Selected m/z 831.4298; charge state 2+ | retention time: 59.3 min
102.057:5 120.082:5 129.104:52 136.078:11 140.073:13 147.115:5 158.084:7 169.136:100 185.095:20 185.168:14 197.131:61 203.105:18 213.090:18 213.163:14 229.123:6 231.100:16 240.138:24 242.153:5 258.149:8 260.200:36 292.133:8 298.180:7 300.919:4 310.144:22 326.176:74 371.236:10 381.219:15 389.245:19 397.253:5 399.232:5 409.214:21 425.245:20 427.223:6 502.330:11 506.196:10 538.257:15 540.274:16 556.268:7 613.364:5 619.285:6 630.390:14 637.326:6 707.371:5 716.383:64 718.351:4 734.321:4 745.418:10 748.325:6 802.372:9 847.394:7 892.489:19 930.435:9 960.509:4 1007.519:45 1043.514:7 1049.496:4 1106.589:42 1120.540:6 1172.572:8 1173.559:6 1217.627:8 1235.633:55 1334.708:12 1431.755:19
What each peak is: 260.200 y2 +KL, 389.245 y3 +E, 502.330 y4 +I, 630.390 y5 +Q, 745.418 y6 +D, 892.489 y7 +F, 1007.519 y8 +D, 1106.589 y9 +V, 1235.633 y10 +E, 1334.708 y11 +V, 1431.755 y12 +P, 716.383 y12++, 231.100 b2 +ET, 427.223 b4 +PV, 556.268 b5 +E, 371.236 y3-H2O, 613.364 y5-NH3, 1217.627 y10-H2O, 707.371 y12-H2O++, 213.090 b2-H2O, 310.144 b3-H2O, 409.214 b4-H2O, 538.257 b5-H2O, 637.326 b6-H2O, 102.057 a1, 203.105 a2, 399.232 a4, 169.136 PV-CO internal, 197.131 PV internal, 229.123 VE internal, 240.138 EK-H2O internal, 242.153 QI internal, 258.149 EK internal, 298.180 TPV internal, 326.176 PVE internal, 425.245 PVEV internal, 506.196 DFDQ internal, 540.274 PVEVD internal, 120.082 immonium F
Proposed sequence: ETPVEVDFDQIEKL [0.99]
Intensity explained: 77%
Protein: Transcription termination/antitermination protein NusG (nusG, A0A1D2L4X2)
Protein positions: 164-177
Protein's organism: Brochothrix thermosphacta
Precursor neutral mass: 1660.845 Da
Residues the ladder does not order: E1-T2, K13-L14

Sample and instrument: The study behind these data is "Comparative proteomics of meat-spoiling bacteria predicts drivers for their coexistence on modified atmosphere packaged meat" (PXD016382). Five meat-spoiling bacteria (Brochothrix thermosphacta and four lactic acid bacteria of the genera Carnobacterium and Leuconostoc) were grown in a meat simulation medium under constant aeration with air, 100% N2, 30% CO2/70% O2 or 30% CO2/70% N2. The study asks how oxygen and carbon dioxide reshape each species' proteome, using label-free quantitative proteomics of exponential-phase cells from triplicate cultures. Sample conditions: material: bacterial cells; medium: meat simulation medium; time: exponential growth phase. The peptides come from proteins digested with trypsin. Fragment spectra were generated by HCD and measured on Q Exactive HF-X.